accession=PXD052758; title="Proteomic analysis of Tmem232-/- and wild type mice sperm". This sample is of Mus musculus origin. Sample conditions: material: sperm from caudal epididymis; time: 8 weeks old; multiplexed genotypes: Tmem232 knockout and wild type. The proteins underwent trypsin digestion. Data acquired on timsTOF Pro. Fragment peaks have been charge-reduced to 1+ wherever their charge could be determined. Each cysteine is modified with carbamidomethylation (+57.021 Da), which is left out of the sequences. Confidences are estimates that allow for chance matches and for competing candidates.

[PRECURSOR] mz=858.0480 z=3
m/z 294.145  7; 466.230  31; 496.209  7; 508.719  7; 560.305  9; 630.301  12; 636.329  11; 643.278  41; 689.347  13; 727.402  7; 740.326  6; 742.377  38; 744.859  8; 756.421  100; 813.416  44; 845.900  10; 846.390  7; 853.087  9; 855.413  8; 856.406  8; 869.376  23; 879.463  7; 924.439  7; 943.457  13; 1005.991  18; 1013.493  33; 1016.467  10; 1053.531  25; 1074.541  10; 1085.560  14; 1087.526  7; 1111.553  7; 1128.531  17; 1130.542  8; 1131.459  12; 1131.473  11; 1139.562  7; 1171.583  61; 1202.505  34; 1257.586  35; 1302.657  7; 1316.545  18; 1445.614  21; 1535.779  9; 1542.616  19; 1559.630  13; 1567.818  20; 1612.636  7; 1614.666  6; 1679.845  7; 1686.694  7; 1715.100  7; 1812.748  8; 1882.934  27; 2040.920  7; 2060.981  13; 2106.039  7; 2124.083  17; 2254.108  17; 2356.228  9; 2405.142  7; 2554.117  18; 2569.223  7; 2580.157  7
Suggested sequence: GSVHDFPEFDANQDAEALYTAM[Oxidation]K (prob. 99%)
Formula: C112H162N28O40S
Monoisotopic mass: 2571.1224 Da
Error: -0.1 ppm
Neutral mass: 2571.122 Da
Order not shown by the fragments: G1-D5, A15-E16, L18-Y19, T20-A21, M22-K23
Peaks accounted for: y2 (294.145); y4 (466.230); y6 (742.377); y7 (813.416); y9 (1013.493); y10 (1128.531); b5 (496.209); b6 (643.278); b7 (740.326); b8 (869.376); b9 2+ (508.719); b10 (1131.473); b11 (1202.505); b12 (1316.545); b14 (1559.630); y8-H2O (924.439); y15-NH3 (1686.694); b14-NH3 (1542.616); b15-H2O (1612.636); b17-H2O (1812.748)